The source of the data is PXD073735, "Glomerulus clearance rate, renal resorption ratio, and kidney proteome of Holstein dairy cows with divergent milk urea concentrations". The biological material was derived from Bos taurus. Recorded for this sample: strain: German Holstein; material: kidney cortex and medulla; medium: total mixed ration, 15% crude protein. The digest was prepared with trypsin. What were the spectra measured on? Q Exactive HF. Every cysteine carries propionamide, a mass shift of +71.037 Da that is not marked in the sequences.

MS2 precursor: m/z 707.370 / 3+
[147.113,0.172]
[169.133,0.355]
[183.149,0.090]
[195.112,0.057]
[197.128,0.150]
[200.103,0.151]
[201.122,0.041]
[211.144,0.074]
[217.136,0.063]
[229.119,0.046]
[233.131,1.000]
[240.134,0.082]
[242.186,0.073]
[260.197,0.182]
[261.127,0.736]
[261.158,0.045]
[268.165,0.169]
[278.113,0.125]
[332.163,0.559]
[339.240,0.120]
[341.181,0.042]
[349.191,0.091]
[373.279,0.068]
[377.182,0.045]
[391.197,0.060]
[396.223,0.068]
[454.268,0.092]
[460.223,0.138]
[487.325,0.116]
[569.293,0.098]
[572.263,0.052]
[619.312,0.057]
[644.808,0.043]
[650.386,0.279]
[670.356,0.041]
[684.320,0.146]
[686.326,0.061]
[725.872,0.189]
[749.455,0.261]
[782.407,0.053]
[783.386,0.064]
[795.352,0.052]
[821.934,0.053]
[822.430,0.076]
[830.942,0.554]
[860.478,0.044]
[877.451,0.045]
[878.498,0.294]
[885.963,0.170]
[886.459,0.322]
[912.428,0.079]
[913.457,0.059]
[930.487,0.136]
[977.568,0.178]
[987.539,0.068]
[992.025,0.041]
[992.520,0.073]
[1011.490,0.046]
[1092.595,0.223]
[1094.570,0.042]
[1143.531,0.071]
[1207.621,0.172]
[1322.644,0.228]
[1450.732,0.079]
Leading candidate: M[Oxidation]LAQPLKDN[Deamidated]DVEVYNIIK
ID confidence: confident
Calculated mass: 2119.0871 Da
Explained intensity: 86%
Bonds covered: 16 of 17
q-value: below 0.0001
Precursor neutral mass: 2119.088 Da
Order taken from the database: M1-L2
Peak labels: y1 147.113; y2 260.197; y3 373.279; y4 487.325; y5 650.386; y6 749.455; y7 878.498; y8 977.568; y9 1092.595; y10 1207.621; y11 1322.644; y12 1450.732; y12^2 725.872; y13^2 782.407; y14^2 830.942; y16^2 930.487; b2 261.127; b3 332.163; b4 460.223; b6 670.356; b10 1143.531; b10^2 572.263; b12^2 686.326; y2-18 242.186; y7-18 860.478; y14-18^2 821.934; y14-17^2 822.430; y15-18^2 885.963; y15-17^2 886.459; b2-64 197.128; b3-64 268.165; b4-64 396.223; b9-17 1011.490; a2 233.131; internal PL-28 183.149; internal AQ 200.103; internal VE-28 201.122; internal PL 211.144; internal VE 229.119; internal YN 278.113; internal PLK 339.240; internal VYN 377.182; internal YNI 391.197; internal PLKD 454.268; internal PLKDN[Deamidated] 569.293; internal PLKDN[Deamidated]D 684.320